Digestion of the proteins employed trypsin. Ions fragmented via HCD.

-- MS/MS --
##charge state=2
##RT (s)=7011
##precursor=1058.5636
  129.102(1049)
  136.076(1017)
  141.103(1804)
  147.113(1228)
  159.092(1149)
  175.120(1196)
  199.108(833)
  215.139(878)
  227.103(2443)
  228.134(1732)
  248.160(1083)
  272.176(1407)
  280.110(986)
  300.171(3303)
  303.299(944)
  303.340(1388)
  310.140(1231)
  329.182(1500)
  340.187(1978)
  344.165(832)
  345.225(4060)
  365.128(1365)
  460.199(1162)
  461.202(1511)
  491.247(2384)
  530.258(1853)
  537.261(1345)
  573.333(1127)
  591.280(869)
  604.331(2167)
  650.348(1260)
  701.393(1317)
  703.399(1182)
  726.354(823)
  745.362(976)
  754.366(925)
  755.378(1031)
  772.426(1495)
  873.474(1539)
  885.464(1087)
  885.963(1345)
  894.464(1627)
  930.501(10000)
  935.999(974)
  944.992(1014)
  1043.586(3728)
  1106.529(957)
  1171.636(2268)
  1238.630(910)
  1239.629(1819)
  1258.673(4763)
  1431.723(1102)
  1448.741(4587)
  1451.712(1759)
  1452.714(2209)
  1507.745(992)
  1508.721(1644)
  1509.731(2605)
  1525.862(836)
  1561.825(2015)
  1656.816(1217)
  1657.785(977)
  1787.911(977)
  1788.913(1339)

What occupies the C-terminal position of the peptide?
The residue is arginine (R).

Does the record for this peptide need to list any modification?
Yes, it has oxidation to kynurenine on W7.

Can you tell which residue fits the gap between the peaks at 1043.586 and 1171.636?
For a gap of 128.050, the match is glutamine (Q), with residue mass 128.059.

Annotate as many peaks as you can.
175.120 -> y1+; 345.225 -> y3+; 573.333 -> y5+; 701.393 -> y6+; 772.426 -> y7+; 873.474 -> y8+; 930.501 -> y9+; 1043.586 -> y10+; 1171.636 -> y11+; 1258.673 -> y12+; 1448.741 -> y13+; 1561.825 -> y14+; 1787.911 -> y16+; 894.464 -> y16++; 944.992 -> y17++; 228.134 -> b2+; 329.182 -> b3+; 1431.723 -> y13-NH3+; 885.464 -> y16-H2O++; 885.963 -> y16-NH3++; 935.999 -> y17-H2O++; 537.261 -> b5-H2O+; 650.348 -> b6-H2O+; 199.108 -> int. TP; 227.103 -> int. PE; 340.187 -> int. PEL; 530.258 -> int. PELW[+3.9949]; 159.092 -> imm(W); 1788.913 -> y16+ isotope

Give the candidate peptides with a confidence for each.
  INTPELW[+3.9949]SQIGTAQLDGLR, probability 90%

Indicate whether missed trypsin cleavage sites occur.
The peptide contains none.

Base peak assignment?
The signal at m/z 930.501 is annotated y9+: the last 9 residues (GTAQLDGLR), charge 1+.

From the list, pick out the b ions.
b2 and b3.